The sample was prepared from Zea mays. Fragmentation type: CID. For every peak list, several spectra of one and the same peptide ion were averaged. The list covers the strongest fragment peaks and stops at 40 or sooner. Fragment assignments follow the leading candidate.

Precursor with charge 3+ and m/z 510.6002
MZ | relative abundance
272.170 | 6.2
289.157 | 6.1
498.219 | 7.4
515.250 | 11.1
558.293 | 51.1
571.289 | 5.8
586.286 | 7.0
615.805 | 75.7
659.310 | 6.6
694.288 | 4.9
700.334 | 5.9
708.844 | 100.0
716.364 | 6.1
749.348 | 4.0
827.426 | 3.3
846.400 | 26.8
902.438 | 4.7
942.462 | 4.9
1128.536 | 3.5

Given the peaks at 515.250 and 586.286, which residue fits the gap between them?
The spacing of 71.036 matches alanine (A), whose residue mass is 71.037.

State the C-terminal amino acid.
Arginine (R).

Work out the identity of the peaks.
y2 +NR = 289.157, y4 +PE = 515.250, y5 +A = 586.286, y6 +Y = 749.348, y7 +P = 846.400, y9 2+ +LR = 558.293, y10 2+ +D = 615.805, y11 2+ +W = 708.844, y4-NH3 = 498.219, y11-NH3 2+ = 700.334, a2 = 272.170, int. WDLR = 571.289

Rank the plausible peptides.
  IWDLRPYAPENR	confident

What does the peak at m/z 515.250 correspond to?
The identity of the m/z 515.250 peak is y4: the last 4 residues (PENR), charge 1+.

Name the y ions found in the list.
y2, y4, y5, y6, y7, y9, y10 and y11.